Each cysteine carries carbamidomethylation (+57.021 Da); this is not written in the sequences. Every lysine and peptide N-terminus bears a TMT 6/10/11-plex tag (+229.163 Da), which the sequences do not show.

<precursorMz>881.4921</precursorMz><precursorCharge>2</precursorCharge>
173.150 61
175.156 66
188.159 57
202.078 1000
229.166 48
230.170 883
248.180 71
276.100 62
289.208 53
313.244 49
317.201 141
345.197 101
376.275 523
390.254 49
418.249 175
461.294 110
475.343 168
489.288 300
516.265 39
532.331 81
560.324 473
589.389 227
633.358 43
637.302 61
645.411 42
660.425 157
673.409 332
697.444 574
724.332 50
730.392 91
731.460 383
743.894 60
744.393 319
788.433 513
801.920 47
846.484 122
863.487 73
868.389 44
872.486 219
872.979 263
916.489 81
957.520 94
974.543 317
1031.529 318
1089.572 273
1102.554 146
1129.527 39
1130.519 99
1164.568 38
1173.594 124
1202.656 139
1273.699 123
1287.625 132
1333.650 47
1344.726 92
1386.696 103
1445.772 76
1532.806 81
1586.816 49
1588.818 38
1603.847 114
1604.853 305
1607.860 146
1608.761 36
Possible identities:
1. STAAIDQDAANVK, high, 99%
Matched intensity: 65% | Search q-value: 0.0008 | Observed mass: 1760.970 Da | Stretches of unproven order: none
Peak annotations: y1 376.28, y2 475.34, y3 589.39, y4 660.43, y5 731.46, y6 846.48, y7 974.54, y8 1089.57, y9 1202.66, y10 1273.70, y11 1344.73, y12 1445.77, b1 317.20, b2 418.25, b3 489.29, b4 560.32, b5 673.41, b6 788.43, b7 916.49, b8 1031.53, b9 1102.55, b10 1173.59, b11 1287.63, b12 1386.70, y7-NH3 957.52, a1 289.21, a2 390.25, a3 461.29, a4 532.33, a5 645.41, precursor-H2O++ 872.49, precursor-NH3++ 872.98, intact tag 230.17

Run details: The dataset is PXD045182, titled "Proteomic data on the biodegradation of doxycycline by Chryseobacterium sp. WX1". The biological source of the sample is Chryseobacterium sp. P567. A doxycycline-degrading bacterium, Chryseobacterium sp. WX1, was studied to understand the molecular basis of doxycycline degradation. Cells were grown in triplicate in degradation medium with or without doxycycline (50 mg/L) for 24 h, and proteomes were compared by TMT-labelled quantitative proteomics, with the pooled TMT sample fractionated into 14 runs. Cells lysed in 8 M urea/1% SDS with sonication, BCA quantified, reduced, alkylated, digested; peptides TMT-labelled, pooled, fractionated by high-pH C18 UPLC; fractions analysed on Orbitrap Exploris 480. Experimental condition: strain: WX1; material: cells; time: 24 h; medium: doxycycline degradation medium. Protein cleavage by trypsin. For these measurements the instrument was Orbitrap Exploris 480 and fragmentation was done by HCD.